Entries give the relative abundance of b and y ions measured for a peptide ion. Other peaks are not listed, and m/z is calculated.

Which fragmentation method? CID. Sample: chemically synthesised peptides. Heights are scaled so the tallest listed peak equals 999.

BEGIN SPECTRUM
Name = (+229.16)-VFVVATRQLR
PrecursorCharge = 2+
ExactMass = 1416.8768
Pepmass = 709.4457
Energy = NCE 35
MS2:
329.24(500) = b1
416.26(187) = y3
476.31(312) = b2
501.82(250) = b7^2
545.33(250) = y9^2
565.85(250) = b8^2
572.36(250) = y4
575.38(624) = b3
622.39(624) = b9^2
673.41(999) = y5
674.44(749) = b4
744.45(312) = y6
745.48(250) = b5
843.52(250) = y7
846.53(375) = b6
942.58(187) = y8
1002.63(187) = b7
1089.65(375) = y9
1130.69(62) = b8
1243.77(999) = b9
END SPECTRUM

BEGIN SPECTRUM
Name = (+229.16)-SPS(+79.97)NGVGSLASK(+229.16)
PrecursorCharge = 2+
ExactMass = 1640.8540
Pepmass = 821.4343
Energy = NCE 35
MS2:
317.20(599) = b1
376.28(340) = y1
396.24(30) = y6^2
414.26(110) = b2
445.78(50) = y7^2
463.31(370) = y2
474.29(20) = y8^2
531.31(40) = y9^2
534.34(330) = y3
581.25(80) = b3
614.81(410) = y10^2
647.43(130) = y4
663.34(150) = y11^2
695.30(200) = b4
734.46(230) = y5
752.32(130) = b5
791.48(999) = y6
851.39(290) = b6
890.55(180) = y7
908.41(100) = b7
947.57(190) = y8
1061.62(509) = y9
1108.52(40) = b9
1179.56(70) = b10
1228.61(380) = y10
1266.59(130) = b11
1325.67(330) = y11
END SPECTRUM

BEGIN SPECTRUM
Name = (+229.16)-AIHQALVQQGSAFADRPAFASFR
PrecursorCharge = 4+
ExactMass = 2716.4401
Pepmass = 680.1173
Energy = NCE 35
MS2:
276.18(50) = b3^2
301.21(50) = b1
340.21(420) = b4^2
375.73(799) = b5^2
398.21(10) = y7^2
409.22(10) = y3
414.29(100) = b2
432.27(789) = b6^2
476.26(160) = y8^2
480.26(10) = y4
481.80(420) = b7^2
500.58(10) = y14^3
533.78(30) = y9^2
543.27(20) = y15^3
545.83(310) = b8^2
551.35(290) = b3
569.29(70) = y10^2
585.96(70) = y16^3
609.86(400) = b9^2
618.98(50) = y17^3
627.32(90) = y5
638.37(140) = b10^2
641.68(30) = b16^3
642.83(130) = y11^2
656.67(40) = y18^3
674.04(20) = b17^3
697.71(20) = b18^3
698.36(20) = y6
717.41(170) = b12^2
721.86(150) = y13^2
723.04(80) = y20^3
746.74(10) = b19^3
750.45(819) = b5
768.73(10) = y21^3
770.42(40) = b20^3
790.94(30) = b13^2
795.41(40) = y7
799.43(20) = b21^3
806.42(90) = y22^3
814.40(539) = y15^2
826.46(30) = b14^2
848.45(30) = b22^3
863.53(60) = b6
878.43(999) = y16^2
883.97(50) = b15^2
927.97(689) = y17^2
951.52(30) = y8
962.60(90) = b7
984.51(390) = y18^2
1020.03(200) = y19^2
1084.06(10) = y20^2
1090.66(20) = b8
END SPECTRUM

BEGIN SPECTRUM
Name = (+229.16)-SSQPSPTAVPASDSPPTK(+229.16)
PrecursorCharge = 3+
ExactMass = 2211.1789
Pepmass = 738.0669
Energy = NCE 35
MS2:
287.69(30) = y3^2
336.22(460) = y4^2
376.28(70) = y1
379.73(50) = y5^2
477.32(40) = y2
480.76(20) = y7^2
532.29(160) = b3
564.81(999) = y9^2
574.38(180) = y3
614.34(50) = y10^2
629.35(10) = b4
649.86(20) = y11^2
671.43(699) = y4
700.39(40) = y12^2
716.38(190) = b5
758.46(200) = y5
840.95(40) = y15^2
873.49(90) = y6
914.48(30) = b7
960.52(60) = y7
985.52(150) = b8
1031.56(20) = y8
1084.58(899) = b9
1128.61(420) = y9
1227.68(10) = y10
1252.67(30) = b11
1454.73(30) = b13
1541.76(130) = b14
END SPECTRUM

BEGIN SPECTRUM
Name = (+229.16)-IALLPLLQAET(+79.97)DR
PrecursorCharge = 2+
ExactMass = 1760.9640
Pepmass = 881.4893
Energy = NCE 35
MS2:
290.15(90) = y2
343.25(230) = b1
400.15(20) = y6^2
414.29(280) = b2
471.16(50) = y3
513.24(110) = y8^2
527.38(500) = b3
561.76(20) = y9^2
600.20(30) = y4
618.31(20) = y10^2
640.46(999) = b4
671.24(260) = y5
674.85(30) = y11^2
710.37(90) = y12^2
737.51(270) = b5
799.30(90) = y6
850.60(360) = b6
912.38(50) = y7
963.68(150) = b7
1025.47(300) = y8
1091.74(140) = b8
1122.52(539) = y9
1162.78(140) = b9
1235.60(120) = y10
1291.82(140) = b10
1348.69(80) = y11
1419.72(150) = y12
1587.86(120) = b12
END SPECTRUM

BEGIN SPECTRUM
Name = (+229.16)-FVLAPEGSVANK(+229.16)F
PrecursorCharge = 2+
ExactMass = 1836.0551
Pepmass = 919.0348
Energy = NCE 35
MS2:
377.24(160) = b1
476.31(260) = b2
523.34(30) = y2
589.39(450) = b3
637.39(50) = y3
660.43(539) = b4
708.42(90) = y4
807.49(30) = y5
836.50(160) = b12^2
886.52(70) = b6
894.52(30) = y6
943.55(10) = b7
951.55(130) = y7
1030.58(40) = b8
1080.59(30) = y8
1129.65(30) = b9
1177.64(999) = y9
1200.68(30) = b10
1248.68(280) = y10
1314.73(20) = b11
1361.76(180) = y11
1460.83(80) = y12
END SPECTRUM

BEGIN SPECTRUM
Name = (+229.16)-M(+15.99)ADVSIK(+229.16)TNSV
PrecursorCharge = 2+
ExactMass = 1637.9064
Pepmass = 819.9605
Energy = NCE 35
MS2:
563.27(333) = b3
717.90(333) = b9^2
761.42(500) = b10^2
777.47(166) = y5
977.58(166) = y7
1076.65(999) = y8
1262.72(166) = y10
END SPECTRUM

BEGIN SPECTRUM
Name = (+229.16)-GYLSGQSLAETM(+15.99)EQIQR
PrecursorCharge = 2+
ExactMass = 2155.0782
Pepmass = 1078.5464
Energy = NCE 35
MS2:
450.26(333) = b2
544.32(333) = y4
563.34(666) = b3
650.37(333) = b4
835.45(666) = b6
921.45(333) = y7
922.48(666) = b7
1035.57(666) = b8
1050.49(666) = y8
1106.60(666) = b9
1235.65(999) = b10
END SPECTRUM

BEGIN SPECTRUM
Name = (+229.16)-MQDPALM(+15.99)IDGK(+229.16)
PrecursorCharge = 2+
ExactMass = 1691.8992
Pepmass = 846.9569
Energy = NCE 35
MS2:
376.28(190) = y1
433.30(428) = y2
489.27(143) = b2
548.32(48) = y3
604.30(999) = b3
772.39(333) = b5
885.47(48) = b6
1089.62(666) = y8
1260.62(285) = b9
END SPECTRUM

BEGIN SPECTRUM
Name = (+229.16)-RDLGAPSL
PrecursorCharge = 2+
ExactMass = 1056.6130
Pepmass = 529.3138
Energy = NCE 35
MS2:
219.13(120) = y2
316.19(859) = y3
336.21(170) = b4^2
371.72(420) = b5^2
386.27(40) = b1
387.22(80) = y4
420.25(380) = b6^2
444.25(10) = y5
463.77(789) = b7^2
501.30(609) = b2
557.33(270) = y6
614.38(70) = b3
671.40(130) = b4
742.44(999) = b5
926.53(50) = b7
END SPECTRUM

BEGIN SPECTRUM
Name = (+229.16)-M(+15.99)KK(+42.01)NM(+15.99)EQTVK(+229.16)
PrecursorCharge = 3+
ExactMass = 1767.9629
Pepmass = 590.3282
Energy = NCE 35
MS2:
338.21(60) = b3^2
352.73(30) = y4^2
376.28(999) = y1
377.21(190) = b1
395.23(70) = b4^2
417.25(20) = y5^2
468.75(260) = b5^2
475.34(659) = y2
490.77(100) = y6^2
505.30(140) = b2
533.27(609) = b6^2
547.79(270) = y7^2
576.39(709) = y3
597.30(80) = b7^2
632.84(110) = y8^2
647.82(430) = b8^2
675.41(190) = b3
697.35(380) = b9^2
704.45(350) = y4
789.45(130) = b4
833.49(150) = y5
936.48(30) = b5
980.53(30) = y6
1065.53(40) = b6
1094.57(10) = y7
END SPECTRUM

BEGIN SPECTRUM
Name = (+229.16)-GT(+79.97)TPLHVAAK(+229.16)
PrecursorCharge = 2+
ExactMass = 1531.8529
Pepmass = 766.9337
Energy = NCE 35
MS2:
287.19(30) = b1
376.28(370) = y1
377.74(20) = y5^2
447.31(170) = y2
458.73(20) = b6^2
468.21(170) = b2
482.81(40) = y7^2
508.26(40) = b7^2
518.35(320) = y3
533.33(30) = y8^2
543.78(20) = b8^2
569.25(90) = b3
579.30(100) = b9^2
617.42(200) = y4
623.84(40) = y9^2
666.31(80) = b4
754.48(220) = y5
779.39(40) = b5
867.56(30) = y6
916.45(80) = b6
964.61(999) = y7
1015.52(150) = b7
1065.66(999) = y8
1086.55(80) = b8
1157.59(130) = b9
1246.68(10) = y9
END SPECTRUM

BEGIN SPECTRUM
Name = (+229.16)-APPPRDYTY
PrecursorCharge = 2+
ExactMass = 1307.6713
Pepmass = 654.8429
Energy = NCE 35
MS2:
283.13(20) = y2
301.21(380) = b1
374.74(30) = b5^2
398.26(30) = b2
432.25(230) = b6^2
446.19(10) = y3
456.22(40) = y7^2
504.74(110) = y8^2
513.78(50) = b7^2
564.31(210) = b8^2
592.37(30) = b4
717.32(20) = y5
814.37(50) = y6
911.43(60) = y7
1008.48(999) = y8
END SPECTRUM